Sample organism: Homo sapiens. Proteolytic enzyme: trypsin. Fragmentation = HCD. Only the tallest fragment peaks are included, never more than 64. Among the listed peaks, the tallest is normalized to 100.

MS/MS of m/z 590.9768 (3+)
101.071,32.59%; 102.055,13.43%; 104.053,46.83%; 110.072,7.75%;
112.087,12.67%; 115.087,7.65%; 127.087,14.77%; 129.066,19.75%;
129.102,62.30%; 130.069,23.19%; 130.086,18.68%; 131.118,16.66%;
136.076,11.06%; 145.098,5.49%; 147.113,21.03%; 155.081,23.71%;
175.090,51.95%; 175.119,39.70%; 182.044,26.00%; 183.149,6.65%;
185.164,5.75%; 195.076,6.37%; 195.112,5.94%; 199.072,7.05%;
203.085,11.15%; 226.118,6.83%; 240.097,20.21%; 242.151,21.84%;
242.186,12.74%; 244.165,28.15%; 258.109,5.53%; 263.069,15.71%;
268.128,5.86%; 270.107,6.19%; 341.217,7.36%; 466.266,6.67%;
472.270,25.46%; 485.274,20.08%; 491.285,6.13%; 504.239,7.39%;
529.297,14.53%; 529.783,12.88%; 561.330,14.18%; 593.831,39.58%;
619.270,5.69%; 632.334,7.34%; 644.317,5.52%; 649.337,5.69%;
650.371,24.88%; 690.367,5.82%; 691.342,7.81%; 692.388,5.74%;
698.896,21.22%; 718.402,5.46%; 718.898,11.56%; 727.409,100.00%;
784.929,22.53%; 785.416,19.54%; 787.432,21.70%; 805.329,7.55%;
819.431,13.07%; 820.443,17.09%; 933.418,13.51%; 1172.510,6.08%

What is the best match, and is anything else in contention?
- MADGPLKDRPETVVSR [0.99]

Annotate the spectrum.
175.12 is y1 +R, 561.33 is y5, 787.43 is y7 +PE, 472.27 is y8^2 +R, 529.78 is y9^2 +D, 593.83 is y10^2 +K, 650.37 is y11^2 +L, 698.90 is y12^2 +P, 727.41 is y13^2 +G, 485.27 is y13^3, 784.93 is y14^2 +D, 820.44 is y15^2 +A, 203.09 is b2 +MA, 718.40 is y13-18^2, 718.90 is y13-17^2, 175.09 is a2, 127.09 is GP-28 internal, 155.08 is GP internal, 242.19 is LK internal, 270.11 is DGP internal, 102.06 is imm E, 104.05 is imm M, 112.09 is imm R-17